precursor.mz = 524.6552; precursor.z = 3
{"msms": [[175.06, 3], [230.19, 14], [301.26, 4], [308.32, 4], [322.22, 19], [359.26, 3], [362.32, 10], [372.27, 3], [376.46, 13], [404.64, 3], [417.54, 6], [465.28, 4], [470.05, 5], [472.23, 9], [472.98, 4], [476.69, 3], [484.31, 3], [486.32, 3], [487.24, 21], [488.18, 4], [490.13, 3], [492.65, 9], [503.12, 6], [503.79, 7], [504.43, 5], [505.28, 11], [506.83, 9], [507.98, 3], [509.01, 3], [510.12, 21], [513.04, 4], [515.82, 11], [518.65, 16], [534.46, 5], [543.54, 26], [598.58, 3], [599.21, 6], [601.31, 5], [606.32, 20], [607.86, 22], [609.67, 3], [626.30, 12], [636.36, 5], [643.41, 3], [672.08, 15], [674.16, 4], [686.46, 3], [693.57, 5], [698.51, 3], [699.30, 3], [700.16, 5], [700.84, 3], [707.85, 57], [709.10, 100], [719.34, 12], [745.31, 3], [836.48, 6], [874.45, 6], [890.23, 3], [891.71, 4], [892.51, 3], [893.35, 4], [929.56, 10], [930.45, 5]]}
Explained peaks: 301.26 (b1+), 322.22 (b4++), 359.26 (y1-NH3+), 372.27 (b2+), 465.28 (y6++), 487.24 (b3+), 488.18 (b3+ M+1), 505.28 (y2+), 518.65 (precursor-H2O+++), 543.54 (y7++), 606.32 (y3+), 626.30 (b4-NH3+), 636.36 (y9++), 643.41 (b4+), 719.34 (y4+), 836.48 (b6-NH3+), 929.56 (y6+), 930.45 (y6+ M+1)
Call: [+229.1629]-AADRPILTEK[+229.1629]
Confidence: almost certain
Alternatives: none found
Mass error: -0.7 ppm
Share of listed intensity explained: 30%
Bonds covered: 7 of 9
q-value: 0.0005
Taxon: Paratrimastix pyriformis

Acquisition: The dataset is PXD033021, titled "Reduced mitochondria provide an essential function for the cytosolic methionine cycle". The material is from Paratrimastix pyriformis. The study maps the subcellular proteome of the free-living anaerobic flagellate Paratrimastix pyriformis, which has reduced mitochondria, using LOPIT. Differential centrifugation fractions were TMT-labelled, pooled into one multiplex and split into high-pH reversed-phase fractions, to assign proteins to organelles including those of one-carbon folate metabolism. The sample: material: cells; tmt channels: differential centrifugation subcellular fractions (LOPIT). Peptides were produced with trypsin as the protease. For these measurements the instrument was Orbitrap Fusion and fragmentation was done by CID. Fragments were measured at unit resolution, so match them within 0.5 m/z.